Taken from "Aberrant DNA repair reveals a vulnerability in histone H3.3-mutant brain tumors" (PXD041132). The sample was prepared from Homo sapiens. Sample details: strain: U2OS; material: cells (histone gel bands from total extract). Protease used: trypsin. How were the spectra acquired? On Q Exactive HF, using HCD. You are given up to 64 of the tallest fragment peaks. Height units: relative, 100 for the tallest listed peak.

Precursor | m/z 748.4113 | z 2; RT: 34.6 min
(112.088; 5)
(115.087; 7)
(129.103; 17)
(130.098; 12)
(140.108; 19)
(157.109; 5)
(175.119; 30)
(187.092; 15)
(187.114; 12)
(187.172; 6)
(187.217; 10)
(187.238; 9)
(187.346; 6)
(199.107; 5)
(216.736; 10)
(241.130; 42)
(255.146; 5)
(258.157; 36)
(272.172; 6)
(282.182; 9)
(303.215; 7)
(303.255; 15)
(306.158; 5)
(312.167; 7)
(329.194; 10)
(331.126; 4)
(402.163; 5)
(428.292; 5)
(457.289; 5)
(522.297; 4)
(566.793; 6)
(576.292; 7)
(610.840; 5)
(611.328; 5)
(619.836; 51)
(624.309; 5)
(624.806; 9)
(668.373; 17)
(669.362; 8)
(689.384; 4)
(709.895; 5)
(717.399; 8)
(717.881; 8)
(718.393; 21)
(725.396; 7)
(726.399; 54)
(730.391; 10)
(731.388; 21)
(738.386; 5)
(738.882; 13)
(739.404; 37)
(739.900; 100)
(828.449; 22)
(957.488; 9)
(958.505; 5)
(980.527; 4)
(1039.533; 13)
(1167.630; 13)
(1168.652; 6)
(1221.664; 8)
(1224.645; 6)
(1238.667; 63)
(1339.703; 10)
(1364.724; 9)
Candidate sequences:
1. TRPK[+56.0262]EGWQKGPR | 90%
Chemical formula: C66H106N22O18 | Calculated mass: 1494.8055 Da | Explained intensity: 55% | Cleavages seen: 8 of 11 | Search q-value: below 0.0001 | Source protein: DAZ-associated protein 1 (DAZAP1, Q96EP5) | Location: 95-106 | Taxon: Homo sapiens | Stretches of unproven order: T1-R2, P3-K4, W7-Q8
Peak annotations:
  739.900 parent-NH3^2+
  1238.667 y10
  619.836 y10^2+
  241.130 b2-NH3
  739.404 parent-H2O^2+
  258.157 b2
  175.119 y1
  828.449 y7
  668.373 b5
  1167.630 b9
  1039.533 b8
  329.194 y3
  957.488 y8
  282.182 internal PK[+56.0262]
  312.167 y3-NH3
  725.396 b6
  272.172 y2
  1224.645 b10
  255.146 y2-NH3
  157.109 y1-H2O
  457.289 y4
  611.328 y10-NH3^2+
  112.088 imm(R-NH3)